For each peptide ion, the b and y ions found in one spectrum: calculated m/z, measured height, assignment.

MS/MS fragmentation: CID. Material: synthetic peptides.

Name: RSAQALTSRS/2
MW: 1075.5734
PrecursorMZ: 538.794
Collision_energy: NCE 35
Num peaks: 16
282.161 8 y5 2+
349.183 4 y3
364.706 8 b7 2+
443.236 12 b4
450.231 8 y4
460.743 8 y9 2+
486.273 100 b9 2+
514.273 23 b5
563.315 8 y5
627.357 54 b6
634.352 12 y6
728.405 31 b7
762.410 8 y7
815.437 23 b8
833.448 31 y8
920.480 35 y9

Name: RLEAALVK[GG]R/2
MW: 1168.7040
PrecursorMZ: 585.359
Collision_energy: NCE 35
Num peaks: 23
175.119 20 y1
235.640 2 b4 2+
270.192 13 b2
271.158 6 b5 2+
315.208 5 y4 2+
327.700 1 b6 2+
386.245 3 y6 2+
399.235 48 b3
417.257 12 y2
450.767 6 y7 2+
470.272 13 b4
498.303 16 b8 2+
507.309 8 y8 2+
516.325 21 y3
541.309 22 b5
629.409 17 y4
654.393 44 b6
700.446 22 y5
753.462 71 b7
771.484 100 y6
900.526 35 y7
995.600 56 b8
1013.610 61 y8

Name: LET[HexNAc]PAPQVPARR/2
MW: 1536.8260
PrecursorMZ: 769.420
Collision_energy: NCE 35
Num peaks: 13
243.134 1 b2
412.248 5 y7 2+
447.767 2 y8 2+
496.293 16 y9 2+
499.310 7 y4
547.261 97 b3
598.378 2 y5
648.357 100 y10 2+
712.878 1 y11 2+
726.437 1 y6
823.490 4 y7
991.580 4 y9
1363.722 7 b11

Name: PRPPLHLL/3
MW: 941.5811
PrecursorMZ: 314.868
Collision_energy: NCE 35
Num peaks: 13
132.102 13 y1
245.186 11 y2
254.161 15 b2
296.694 4 y5 2+
345.221 33 y6 2+
349.708 100 b6 2+
351.214 1 b3
382.245 1 y3
406.250 64 b7 2+
423.271 9 y7 2+
495.329 1 y4
561.351 5 b5
592.382 2 y5

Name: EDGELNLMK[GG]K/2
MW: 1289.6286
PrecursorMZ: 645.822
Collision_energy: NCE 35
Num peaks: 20
245.077 3 b2
302.098 4 b3
374.213 4 y5 2+
389.251 39 y2
431.141 16 b4
495.276 3 y7 2+
520.291 72 y3
523.787 55 y8 2+
544.225 9 b5
572.769 2 b9 2+
581.300 12 y9 2+
633.375 43 y4
658.268 3 b6
747.418 100 y5
771.352 7 b7
860.502 59 y6
902.392 6 b8
989.545 4 y7
1046.566 13 y8
1144.530 19 b9

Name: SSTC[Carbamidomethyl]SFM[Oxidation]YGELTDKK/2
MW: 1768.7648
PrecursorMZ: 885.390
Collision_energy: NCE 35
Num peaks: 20
275.208 33 y2
390.235 8 y3
491.282 33 y4
604.366 50 y5
733.409 17 y6
790.430 92 y7
798.358 100 y13 2+
812.337 8 b14 2+
817.286 8 b7
841.874 67 y14 2+
953.494 92 y8
980.349 8 b8
1037.370 17 b9
1100.529 50 y9
1166.413 17 b10
1247.598 42 y10
1279.497 17 b11
1334.630 50 y11
1494.660 8 y12
1495.572 67 b13

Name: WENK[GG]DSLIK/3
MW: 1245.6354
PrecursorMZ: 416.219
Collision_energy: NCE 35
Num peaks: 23
147.113 65 y1
187.144 6 y3 2+
230.660 19 y4 2+
260.197 52 y2
288.174 12 y5 2+
316.129 34 b2
336.659 48 b4 2+
373.281 59 y3
394.172 61 b5 2+
409.243 53 y6 2+
430.172 17 b3
437.688 21 b6 2+
460.313 100 y4
466.264 86 y7 2+
494.230 29 b7 2+
530.785 67 y8 2+
550.772 30 b8 2+
575.340 88 y5
672.310 6 b4
787.337 4 b5
817.478 2 y6
874.369 3 b6
987.453 12 b7

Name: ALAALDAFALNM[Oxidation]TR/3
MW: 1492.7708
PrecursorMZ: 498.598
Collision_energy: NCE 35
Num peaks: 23
175.119 4 y1
185.128 31 b2
256.166 7 b3
276.167 4 y2
325.668 7 y5 2+
327.203 7 b4
361.187 4 y6 2+
423.202 26 y3
434.721 4 y7 2+
440.287 4 b5
470.239 24 y8 2+
527.753 2 y9 2+
537.245 19 y4
555.314 4 b6
584.295 7 y10 2+
619.814 7 y11 2+
626.351 9 b7
650.329 11 y5
655.332 100 y12 2+
711.874 4 y13 2+
721.366 4 y6
773.419 11 b8
844.456 17 b9

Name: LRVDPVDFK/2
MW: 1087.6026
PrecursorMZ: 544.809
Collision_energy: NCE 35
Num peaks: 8
294.181 50 y2
409.208 3 y3
484.288 66 b4
605.329 50 y5
680.409 5 b6
795.436 100 b7
819.425 2 y7
942.504 10 b8

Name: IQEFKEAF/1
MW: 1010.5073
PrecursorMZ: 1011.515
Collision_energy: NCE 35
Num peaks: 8
371.193 7 b3
494.261 9 y4
518.261 15 b4
641.329 14 y5
646.356 10 b5
770.372 14 y6
775.398 59 b6
846.436 100 b7

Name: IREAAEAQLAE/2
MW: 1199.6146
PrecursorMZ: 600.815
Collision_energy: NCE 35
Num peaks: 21
219.098 13 y2
270.192 3 b2
332.182 7 y3
371.198 2 b7 2+
399.235 2 b3
435.227 16 b8 2+
460.240 8 y4
470.272 22 b4
491.769 65 b9 2+
527.288 100 b10 2+
531.277 15 y5
541.309 33 b5
544.273 3 y10 2+
660.320 4 y6
670.352 15 b6
731.357 3 y7
741.389 13 b7
869.448 31 b8
931.437 2 y9
982.532 39 b9
1053.569 12 b10

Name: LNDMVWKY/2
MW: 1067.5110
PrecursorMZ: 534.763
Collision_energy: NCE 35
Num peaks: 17
182.081 41 y1
228.134 25 b2
298.166 10 y4 2+
310.176 52 y2
343.161 28 b3
421.199 3 y6 2+
444.226 14 b7 2+
474.202 15 b4
478.221 5 y7 2+
496.255 100 y3
573.270 42 b5
595.324 49 y4
726.364 27 y5
759.349 48 b6
841.391 76 y6
887.444 65 b7
955.434 18 y7

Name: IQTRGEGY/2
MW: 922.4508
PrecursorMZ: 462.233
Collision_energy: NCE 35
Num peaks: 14
182.081 9 y1
239.103 13 y2
242.150 30 b2
343.198 4 b3
371.696 5 b7 2+
405.691 10 y7 2+
425.167 2 y4
499.299 5 b4
556.320 1 b5
581.268 6 y5
682.315 100 y6
685.363 19 b6
742.384 11 b7
810.374 13 y7

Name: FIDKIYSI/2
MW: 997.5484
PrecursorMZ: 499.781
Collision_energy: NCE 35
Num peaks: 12
219.134 10 y2
261.160 27 b2
369.705 5 y6 2+
376.187 3 b3
382.197 6 y3
434.234 11 b7 2+
617.366 7 b5
623.376 3 y5
738.403 100 y6
780.429 19 b6
851.487 3 y7
867.461 16 b7